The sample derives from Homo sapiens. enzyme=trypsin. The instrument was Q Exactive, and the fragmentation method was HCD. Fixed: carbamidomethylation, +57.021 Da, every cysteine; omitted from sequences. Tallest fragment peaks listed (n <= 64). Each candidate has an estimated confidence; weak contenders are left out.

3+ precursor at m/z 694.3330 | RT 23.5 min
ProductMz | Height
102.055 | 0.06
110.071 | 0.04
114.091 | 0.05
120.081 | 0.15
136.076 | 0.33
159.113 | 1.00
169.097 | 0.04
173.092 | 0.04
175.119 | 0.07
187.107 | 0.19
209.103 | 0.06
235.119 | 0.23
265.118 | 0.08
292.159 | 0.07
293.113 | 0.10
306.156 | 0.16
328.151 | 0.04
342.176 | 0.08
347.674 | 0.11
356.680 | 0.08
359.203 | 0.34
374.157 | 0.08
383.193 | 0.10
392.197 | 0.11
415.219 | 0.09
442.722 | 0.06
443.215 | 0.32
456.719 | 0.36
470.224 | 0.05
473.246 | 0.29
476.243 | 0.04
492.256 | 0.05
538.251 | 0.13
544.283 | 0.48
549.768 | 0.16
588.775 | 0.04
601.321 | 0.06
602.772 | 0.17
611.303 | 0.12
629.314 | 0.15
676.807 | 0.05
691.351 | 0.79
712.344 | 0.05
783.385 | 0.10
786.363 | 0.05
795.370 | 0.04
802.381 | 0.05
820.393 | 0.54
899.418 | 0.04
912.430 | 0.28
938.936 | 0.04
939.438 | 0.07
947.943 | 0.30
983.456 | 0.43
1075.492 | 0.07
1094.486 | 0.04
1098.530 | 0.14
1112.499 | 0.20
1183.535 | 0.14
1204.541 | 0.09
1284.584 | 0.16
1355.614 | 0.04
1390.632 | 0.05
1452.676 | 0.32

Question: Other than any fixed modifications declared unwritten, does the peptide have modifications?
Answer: Modifications to report: none.

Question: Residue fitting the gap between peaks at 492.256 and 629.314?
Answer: The interval measures 137.058 and matches histidine (H), residue mass 137.059.

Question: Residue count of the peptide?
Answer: The peptide is 19 residues long.

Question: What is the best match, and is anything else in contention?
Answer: SVPHAHPATAEYEFANPSR, 99%

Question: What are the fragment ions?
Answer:
E immonium	102.055
H immonium	110.071
F immonium	120.081
Y immonium	136.076
a2	159.113
b2-H2O	169.097
internal AT	173.092
y1	175.119
b2	187.107
internal HA	209.103
internal PH	235.119
internal EY-CO	265.118
internal EY	293.113
b6-H2O++	306.156
y3-NH3	342.176
y3	359.203
internal PHAH	443.215
internal PATAE	470.224
y4	473.246
b10-H2O++	476.243
b5	492.256
y5	544.283
b11++	549.768
a6	601.321
b6-H2O	611.303
b6	629.314
y6	691.351
y14-H2O++	786.363
y14++	795.370
y7-H2O	802.381
y7	820.393
y16++	899.418
y17-H2O++	938.936
y17-NH3++	939.438
y17++	947.943
y8	983.456
y9-H2O	1094.486
b11	1098.530
y9	1112.499
y10	1183.535
y11	1284.584
y12	1355.614
b13	1390.632
y13	1452.676

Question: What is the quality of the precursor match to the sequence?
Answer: The mass error is +0.4 ppm, as the calculated m/z is 694.3327.

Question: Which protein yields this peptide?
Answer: Heat shock protein beta-2 (HSPB2, Q16082), residues 5 to 23.

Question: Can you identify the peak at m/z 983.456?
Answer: m/z 983.456 is identified as y8, representing the last 8 residues (YEFANPSR), charge 1+.

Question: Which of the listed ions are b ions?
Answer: b2, b5, b6, b11 and b13.